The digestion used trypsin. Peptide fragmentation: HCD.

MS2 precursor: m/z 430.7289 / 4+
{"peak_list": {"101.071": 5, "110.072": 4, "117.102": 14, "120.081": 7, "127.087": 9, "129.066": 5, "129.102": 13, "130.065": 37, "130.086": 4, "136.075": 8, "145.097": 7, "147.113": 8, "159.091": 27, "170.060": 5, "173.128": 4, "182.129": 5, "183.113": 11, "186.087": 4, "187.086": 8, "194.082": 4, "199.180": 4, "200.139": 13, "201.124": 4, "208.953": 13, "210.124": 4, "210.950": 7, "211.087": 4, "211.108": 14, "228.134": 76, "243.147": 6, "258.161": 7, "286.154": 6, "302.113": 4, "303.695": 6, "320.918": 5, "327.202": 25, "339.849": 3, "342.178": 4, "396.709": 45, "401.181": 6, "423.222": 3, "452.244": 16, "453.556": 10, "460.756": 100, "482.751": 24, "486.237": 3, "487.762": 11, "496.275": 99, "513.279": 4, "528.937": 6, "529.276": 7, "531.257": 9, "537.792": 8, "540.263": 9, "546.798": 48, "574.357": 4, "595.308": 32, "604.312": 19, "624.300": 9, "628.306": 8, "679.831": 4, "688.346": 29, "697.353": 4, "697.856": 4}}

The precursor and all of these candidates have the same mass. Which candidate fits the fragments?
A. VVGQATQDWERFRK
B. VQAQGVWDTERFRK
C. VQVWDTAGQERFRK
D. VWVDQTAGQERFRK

VQVWDTAGQERFRK, listed as C. Matched b and y fragment ions: 2 for A, 3 for B, 11 for C and 7 for D.

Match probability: 99%
Assigned peaks:
- y1 +K, 147.113
- y4²⁺ +RFR, 303.695
- y7²⁺ +GQE, 460.756
- y8²⁺ +A, 496.275
- y9²⁺ +T, 546.798
- y10²⁺ +D, 604.312
- y11²⁺ +W, 697.353
- b2 +VQ, 228.134
- b3 +V, 327.202
- b4 +W, 513.279
- b5 +D, 628.306
- y1-H2O, 129.102
- y1-NH3, 130.086
- y7-NH3²⁺, 452.244
- y8-NH3²⁺, 487.762
- y9-H2O²⁺, 537.792
- y10-H2O²⁺, 595.308
- y11-H2O²⁺, 688.346
- b2-H2O, 210.124
- b2-NH3, 211.108
- a2, 200.139
- int. AG, 129.066
- int. GQ, 186.087
- int. VW-CO, 258.161
- int. VW, 286.154
- int. WD, 302.113
- int. VWD, 401.181
- imm. Q, 101.071
- imm. F, 120.081
- imm. W, 159.091
- y11²⁺ iso1, 697.856